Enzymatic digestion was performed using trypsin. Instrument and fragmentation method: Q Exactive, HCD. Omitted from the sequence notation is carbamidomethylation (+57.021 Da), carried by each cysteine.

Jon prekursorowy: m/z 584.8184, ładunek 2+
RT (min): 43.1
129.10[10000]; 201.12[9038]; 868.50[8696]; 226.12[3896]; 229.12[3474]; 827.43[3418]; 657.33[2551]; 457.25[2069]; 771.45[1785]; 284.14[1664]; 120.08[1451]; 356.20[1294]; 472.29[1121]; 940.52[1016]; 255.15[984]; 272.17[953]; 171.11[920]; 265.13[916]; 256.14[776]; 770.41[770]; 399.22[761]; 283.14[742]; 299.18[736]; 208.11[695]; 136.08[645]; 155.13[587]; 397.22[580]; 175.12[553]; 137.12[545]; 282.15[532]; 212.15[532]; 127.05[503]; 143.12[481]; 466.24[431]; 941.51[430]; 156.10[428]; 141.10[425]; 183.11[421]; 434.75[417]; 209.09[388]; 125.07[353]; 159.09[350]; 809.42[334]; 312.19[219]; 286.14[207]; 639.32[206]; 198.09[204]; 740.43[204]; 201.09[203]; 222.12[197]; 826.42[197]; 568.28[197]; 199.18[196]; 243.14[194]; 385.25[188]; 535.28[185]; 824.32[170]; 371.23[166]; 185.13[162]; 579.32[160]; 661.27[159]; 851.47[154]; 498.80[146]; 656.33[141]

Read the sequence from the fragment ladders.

A neutral mass of 1167.622 Da follows from the precursor at m/z 584.8184 with charge 2+.

In the y series, reading runs from the C-terminus and begins at water plus a proton (19.018):
y1 155.13: +136.11 = K(+8.01)
y2 212.15: +57.02 = G
y3 299.18: +87.03 = S
y4 356.20: +57.02 = G
y5 457.25: +101.05 = T
y7 657.33: +200.08 = a gap that may be A + E (this step gives no order)
y8 770.41: +113.08 = L/I
y9 827.43: +57.02 = G
y10 940.52: +113.09 = L/I
Final y -> MH+: 228.11 = a gap that may be D + L/I, or E + V, or M + P (this step gives no order)

From the N-terminus, the b series, with one proton (1.007) as its origin:
b2 229.12: +228.11 = a gap that may be D + L/I, or E + V, or M + P (this step gives no order)
b4 399.22: +170.10 = a gap that may be A + V, or G + L/I (this step gives no order)

Partial sequence: <228.11>LGL<200.08>TGSGK(+8.01). Leu and Ile weigh the same, so both are written L.

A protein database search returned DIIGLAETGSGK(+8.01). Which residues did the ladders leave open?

228.11 Da is DI, whose residues add up to 228.111.
200.08 Da is AE, whose residues add up to 200.080.
Whole peptide: calculated 1167.623 Da, measured 1167.622.

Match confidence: 0.99
Ion assignments: y1-H2O+ 137.12, y1+ 155.13, a2+ 201.12, y2+ 212.15, b2+ 229.12, y3-NH3+ 282.15, y3+ 299.18, y4+ 356.20, a4+ 371.23, b4+ 399.22, y5+ 457.25, y6-H2O+ 568.28, y7-H2O+ 639.32, y7+ 657.33, y8+ 770.41, y9-H2O+ 809.42, y9+ 827.43, y10+ 940.52